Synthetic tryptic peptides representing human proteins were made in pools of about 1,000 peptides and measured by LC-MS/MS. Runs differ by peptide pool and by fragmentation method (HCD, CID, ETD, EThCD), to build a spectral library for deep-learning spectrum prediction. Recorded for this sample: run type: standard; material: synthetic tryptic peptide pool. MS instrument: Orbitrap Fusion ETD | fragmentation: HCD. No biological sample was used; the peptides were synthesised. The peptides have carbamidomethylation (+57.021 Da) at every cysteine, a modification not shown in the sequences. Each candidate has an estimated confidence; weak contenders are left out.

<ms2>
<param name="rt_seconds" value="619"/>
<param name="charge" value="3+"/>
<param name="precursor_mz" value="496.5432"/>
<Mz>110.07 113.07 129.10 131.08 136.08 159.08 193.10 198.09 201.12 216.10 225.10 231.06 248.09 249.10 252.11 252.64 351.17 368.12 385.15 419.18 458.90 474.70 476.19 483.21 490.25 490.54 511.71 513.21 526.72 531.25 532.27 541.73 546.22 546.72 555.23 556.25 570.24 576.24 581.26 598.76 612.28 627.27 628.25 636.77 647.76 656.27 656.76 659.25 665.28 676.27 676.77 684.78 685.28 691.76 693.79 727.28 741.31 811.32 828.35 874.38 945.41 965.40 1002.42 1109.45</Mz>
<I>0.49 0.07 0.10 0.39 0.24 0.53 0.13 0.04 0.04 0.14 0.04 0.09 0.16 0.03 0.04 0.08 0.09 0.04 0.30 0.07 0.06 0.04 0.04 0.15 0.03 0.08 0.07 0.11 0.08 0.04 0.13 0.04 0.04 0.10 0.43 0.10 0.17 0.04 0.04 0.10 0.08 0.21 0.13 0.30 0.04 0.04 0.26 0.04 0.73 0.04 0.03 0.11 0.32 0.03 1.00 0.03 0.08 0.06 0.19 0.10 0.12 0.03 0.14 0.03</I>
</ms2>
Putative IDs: {"TGGYGSHSEVQHND": "99%"}
Modifications: none | Molecular formula: C60H86N20O25 | Precursor error: +0.3 ppm | Matched intensity: 75% | Cleavages seen: 12 of 13 | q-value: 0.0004 | Observed mass: 1486.608 Da | Specificity: one end was not made by the enzyme | Residues the ladder does not order: N13-D14
Fragment matches: 110.07 H immonium, 131.08 a2, 136.08 Y immonium, 159.08 b2, 198.09 b3-H2O, 216.10 b3, 225.10 internal SH, 231.06 y2-NH3, 248.09 y2, 252.11 internal HN, 368.12 y3-NH3, 385.15 y3, 474.70 y8-NH3++, 483.21 y8++, 490.54 prec-H2O+++, 513.21 y4, 526.72 y9++, 546.22 y10-H2O++, 546.72 y10-NH3++, 555.23 y10++, 612.28 y5, 628.25 y11-NH3++, 636.77 y11++, 656.27 y12-H2O++, 656.76 y12-NH3++, 665.28 y12++, 684.78 y13-H2O++, 685.28 y13-NH3++, 693.79 y13++, 741.31 y6, 811.32 y7-NH3, 828.35 y7, 965.40 y8, 1109.45 y10